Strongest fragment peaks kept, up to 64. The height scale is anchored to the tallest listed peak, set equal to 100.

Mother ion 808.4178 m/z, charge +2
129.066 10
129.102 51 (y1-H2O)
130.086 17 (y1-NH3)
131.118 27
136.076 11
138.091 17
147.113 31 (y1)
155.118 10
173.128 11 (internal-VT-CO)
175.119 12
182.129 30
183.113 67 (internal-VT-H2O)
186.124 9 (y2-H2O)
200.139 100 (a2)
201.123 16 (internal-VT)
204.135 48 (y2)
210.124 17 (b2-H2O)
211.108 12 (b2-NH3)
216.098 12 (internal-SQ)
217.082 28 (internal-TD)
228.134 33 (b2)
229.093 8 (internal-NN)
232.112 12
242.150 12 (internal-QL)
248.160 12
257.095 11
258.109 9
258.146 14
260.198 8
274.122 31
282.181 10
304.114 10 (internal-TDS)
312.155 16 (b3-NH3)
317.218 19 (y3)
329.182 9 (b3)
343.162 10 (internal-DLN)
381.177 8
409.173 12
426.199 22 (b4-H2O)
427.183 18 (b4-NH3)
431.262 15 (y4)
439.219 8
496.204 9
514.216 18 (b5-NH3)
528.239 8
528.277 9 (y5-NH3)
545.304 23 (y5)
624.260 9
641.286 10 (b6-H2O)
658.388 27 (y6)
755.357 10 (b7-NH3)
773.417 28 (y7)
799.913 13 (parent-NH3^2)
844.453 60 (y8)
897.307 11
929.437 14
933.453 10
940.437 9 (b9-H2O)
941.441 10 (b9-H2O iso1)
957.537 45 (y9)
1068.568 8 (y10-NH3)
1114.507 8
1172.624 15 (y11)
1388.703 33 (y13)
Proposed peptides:
1. QVTDSQLADLNNIGK 0.99
Modified residues: none
Calculated monoisotopic mass: 1614.8213 Da
Error: -0.2 ppm
Matched intensity: 74%
Backbone bonds with an ion: 12 of 14
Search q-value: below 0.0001
Species: Dicentrarchus labrax

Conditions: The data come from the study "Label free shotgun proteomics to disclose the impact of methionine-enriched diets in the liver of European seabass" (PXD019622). The sample was sourced from Dicentrarchus labrax. Experimental condition: material: liver; time: 85 days of feeding. Proteins were subjected to digestion with trypsin. Instrument for these spectra: Q Exactive.